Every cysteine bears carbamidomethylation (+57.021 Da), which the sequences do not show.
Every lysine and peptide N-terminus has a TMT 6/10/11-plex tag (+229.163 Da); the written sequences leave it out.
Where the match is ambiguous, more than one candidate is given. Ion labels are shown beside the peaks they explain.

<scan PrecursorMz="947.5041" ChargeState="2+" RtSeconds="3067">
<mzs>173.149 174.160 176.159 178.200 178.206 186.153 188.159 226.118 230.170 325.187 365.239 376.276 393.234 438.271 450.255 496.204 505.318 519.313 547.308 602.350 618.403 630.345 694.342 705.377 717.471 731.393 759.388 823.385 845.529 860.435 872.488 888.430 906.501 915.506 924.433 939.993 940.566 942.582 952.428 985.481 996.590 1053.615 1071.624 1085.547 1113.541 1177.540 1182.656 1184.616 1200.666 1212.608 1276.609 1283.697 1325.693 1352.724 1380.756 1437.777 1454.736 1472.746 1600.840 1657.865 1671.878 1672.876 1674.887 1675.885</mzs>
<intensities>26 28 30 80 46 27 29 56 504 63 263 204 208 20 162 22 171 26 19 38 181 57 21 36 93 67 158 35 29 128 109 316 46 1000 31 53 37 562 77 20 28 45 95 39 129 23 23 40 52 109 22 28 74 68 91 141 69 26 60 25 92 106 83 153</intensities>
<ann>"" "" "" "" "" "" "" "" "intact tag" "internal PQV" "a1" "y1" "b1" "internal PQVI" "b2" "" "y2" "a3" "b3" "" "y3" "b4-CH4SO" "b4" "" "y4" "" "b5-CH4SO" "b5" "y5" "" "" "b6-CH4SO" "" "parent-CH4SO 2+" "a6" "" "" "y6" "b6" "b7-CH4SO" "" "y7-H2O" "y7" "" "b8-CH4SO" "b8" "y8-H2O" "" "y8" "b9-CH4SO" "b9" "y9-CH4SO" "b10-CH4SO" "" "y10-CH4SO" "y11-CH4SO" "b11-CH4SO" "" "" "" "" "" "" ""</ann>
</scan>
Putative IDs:
1. YGPM[+15.9949]EEPQVIEK, confident, 99%
Molecular formula: C79[13C]8H138N16[15N]2O26S | Error: -1.2 ppm | Bond coverage: 11 of 11 | Order not shown by the fragments: none

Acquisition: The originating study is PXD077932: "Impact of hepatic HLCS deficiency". The sample was prepared from Mus musculus. The protease used was trypsin. Precursors were fragmented using HCD; instrument: Orbitrap Fusion Lumos.